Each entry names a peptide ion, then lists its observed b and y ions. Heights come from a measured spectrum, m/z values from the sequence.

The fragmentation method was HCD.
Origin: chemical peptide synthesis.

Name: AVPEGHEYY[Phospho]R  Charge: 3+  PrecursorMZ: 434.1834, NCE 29
171.113	19	b2
175.119	7	y1
418.149	12	y2
424.160	20	y5++
452.671	32	y6++
517.192	33	y7++
565.719	100	y8++
581.212	29	y3
710.255	19	y4
847.313	9	y5
904.335	25	y6
1033.377	7	y7

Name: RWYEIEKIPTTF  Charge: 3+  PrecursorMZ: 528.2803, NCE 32
166.086	100	y1
267.134	28	y2
343.188	2	b2
465.234	11	y4
503.261	2	b7++
506.251	20	b3
559.803	24	b8++
578.318	2	y5
608.330	7	b9++
635.294	57	b4
658.854	2	b10++
706.413	4	y6
709.377	3	b11++
748.378	24	b5
835.456	4	y7
877.420	44	b6
1005.515	16	b7
1118.599	11	b8

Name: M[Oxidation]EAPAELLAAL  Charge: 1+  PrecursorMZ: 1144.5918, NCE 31
277.085	52	b2
348.122	100	b3
445.175	10	b4
516.212	19	b5
645.255	44	b6
758.339	70	b7
797.477	16	y8
868.514	3	y9
871.423	50	b8
942.460	37	b9
1013.497	12	b10

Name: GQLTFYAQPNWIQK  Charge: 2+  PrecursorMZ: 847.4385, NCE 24
147.113	6	y1
186.087	32	b2
275.171	10	y2
299.171	18	b3
388.255	13	y3
400.219	17	b4
547.287	10	b5
574.335	5	y4
647.833	2	y10++
688.378	2	y5
698.356	4	y11++
710.351	12	b6
754.898	6	y12++
781.388	11	b7
785.430	100	y6
909.446	16	b8
913.489	24	y7
984.526	50	y8
1120.542	1	b10
1147.589	52	y9
1294.658	29	y10
1306.621	3	b11
1395.706	19	y11
1419.706	2	b12
1508.790	4	y12
1547.764	1	b13

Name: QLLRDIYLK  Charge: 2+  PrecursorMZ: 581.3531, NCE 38
147.113	100	y1
242.150	9	b2
260.197	35	y2
313.685	12	b5++
370.227	5	b6++
423.260	8	y3
511.335	6	b4
536.344	6	y4
626.362	81	b5
739.446	65	b6
807.472	5	y6
902.509	90	b7
920.556	18	y7
1015.594	15	b8
1033.641	12	y8